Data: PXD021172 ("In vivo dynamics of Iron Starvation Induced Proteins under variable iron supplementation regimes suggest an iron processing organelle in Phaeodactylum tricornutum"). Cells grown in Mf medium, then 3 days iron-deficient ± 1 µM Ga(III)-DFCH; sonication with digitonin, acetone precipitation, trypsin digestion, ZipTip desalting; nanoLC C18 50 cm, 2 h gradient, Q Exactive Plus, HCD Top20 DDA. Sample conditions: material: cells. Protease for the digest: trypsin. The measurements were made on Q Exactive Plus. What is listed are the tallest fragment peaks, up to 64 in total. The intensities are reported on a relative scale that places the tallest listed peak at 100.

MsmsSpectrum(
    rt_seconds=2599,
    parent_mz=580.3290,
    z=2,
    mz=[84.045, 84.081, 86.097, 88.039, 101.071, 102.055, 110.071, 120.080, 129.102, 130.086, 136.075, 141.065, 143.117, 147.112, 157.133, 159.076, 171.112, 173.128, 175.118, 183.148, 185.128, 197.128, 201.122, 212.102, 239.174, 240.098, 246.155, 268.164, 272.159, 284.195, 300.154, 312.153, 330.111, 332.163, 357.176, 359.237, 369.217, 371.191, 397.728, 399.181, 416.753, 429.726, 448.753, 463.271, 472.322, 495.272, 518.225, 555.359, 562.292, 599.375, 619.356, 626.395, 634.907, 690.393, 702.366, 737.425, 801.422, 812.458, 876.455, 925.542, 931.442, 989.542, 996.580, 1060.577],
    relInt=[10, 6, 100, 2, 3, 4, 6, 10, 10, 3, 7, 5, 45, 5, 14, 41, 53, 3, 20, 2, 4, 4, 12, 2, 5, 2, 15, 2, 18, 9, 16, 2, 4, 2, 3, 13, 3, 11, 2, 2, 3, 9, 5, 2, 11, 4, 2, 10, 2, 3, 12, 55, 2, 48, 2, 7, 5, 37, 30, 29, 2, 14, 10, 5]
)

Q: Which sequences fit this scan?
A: VALE(cam)AM(ox)ILAR
Reliability: high

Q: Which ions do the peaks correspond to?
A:
86.097,imm(L/I)
143.117,a2
157.133,int AL-CO
171.112,b2
175.118,y1
185.128,int AL
246.155,y2
272.159,int LE(cam)-CO
284.195,b3
300.154,int LE(cam)
332.163,int AM(ox)I
359.237,y3
371.191,int ALE(cam)
429.726,y7-H2O²⁺
463.271,y8-CH4SO²⁺
472.322,y4
495.272,y8²⁺
518.225,int LE(cam)AM(ox)
555.359,y5-CH4SO
619.356,y5
626.395,y6-CH4SO
690.393,y6
812.458,y7-CH4SO
876.455,y7
925.542,y8-CH4SO
989.542,y8
996.580,y9-CH4SO
1060.577,y9

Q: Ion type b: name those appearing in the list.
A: b2 and b3.

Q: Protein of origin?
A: Ribulose bisphosphate carboxylase large chain (rbcL, Q9TK52), residues 425 to 434.